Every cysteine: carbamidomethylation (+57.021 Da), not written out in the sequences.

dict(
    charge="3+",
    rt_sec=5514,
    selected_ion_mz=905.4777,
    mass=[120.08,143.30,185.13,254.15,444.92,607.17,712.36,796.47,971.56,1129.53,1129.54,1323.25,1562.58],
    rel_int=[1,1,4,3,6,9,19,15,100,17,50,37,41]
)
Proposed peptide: IASGEEKELGDISTLAEPGVVDMLIK
Reliability: tentative, 60%
Lower-ranked matches: none in contention
Fragment matches: 971.56 y9; 1129.54 b11; 185.13 b2; 254.15 b3-H2O

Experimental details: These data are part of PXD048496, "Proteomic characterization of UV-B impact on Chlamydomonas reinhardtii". The sample analysed here came from Chlamydomonas reinhardtii. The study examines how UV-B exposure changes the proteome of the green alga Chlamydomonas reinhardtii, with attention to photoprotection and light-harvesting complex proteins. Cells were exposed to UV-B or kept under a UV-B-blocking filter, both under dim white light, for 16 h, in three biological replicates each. Digestion was done with trypsin. For these measurements the instrument was Q Exactive HF.